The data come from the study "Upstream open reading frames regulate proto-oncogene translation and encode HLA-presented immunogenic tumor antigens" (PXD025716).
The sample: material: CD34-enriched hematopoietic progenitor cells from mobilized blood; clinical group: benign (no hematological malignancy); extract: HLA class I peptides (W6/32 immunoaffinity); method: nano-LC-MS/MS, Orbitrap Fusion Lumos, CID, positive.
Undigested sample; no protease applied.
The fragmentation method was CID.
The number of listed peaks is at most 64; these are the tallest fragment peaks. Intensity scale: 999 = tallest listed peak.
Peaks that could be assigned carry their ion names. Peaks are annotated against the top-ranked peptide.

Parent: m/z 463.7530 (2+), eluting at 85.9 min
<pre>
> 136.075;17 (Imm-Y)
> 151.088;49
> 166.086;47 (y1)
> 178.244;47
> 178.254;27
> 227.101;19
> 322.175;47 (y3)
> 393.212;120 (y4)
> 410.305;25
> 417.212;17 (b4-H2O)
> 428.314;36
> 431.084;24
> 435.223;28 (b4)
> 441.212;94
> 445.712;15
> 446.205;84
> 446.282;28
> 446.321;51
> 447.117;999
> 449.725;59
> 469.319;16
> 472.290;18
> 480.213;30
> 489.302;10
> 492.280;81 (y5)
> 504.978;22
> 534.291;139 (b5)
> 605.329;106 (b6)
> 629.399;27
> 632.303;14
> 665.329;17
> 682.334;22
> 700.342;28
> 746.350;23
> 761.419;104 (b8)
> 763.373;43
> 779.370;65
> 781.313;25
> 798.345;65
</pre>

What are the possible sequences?
AYSIVAGVF, probability 99%

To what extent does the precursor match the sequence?
The theoretical m/z is 463.7527, which gives an error of +0.6 ppm.

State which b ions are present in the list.
b4, b5, b6 and b8.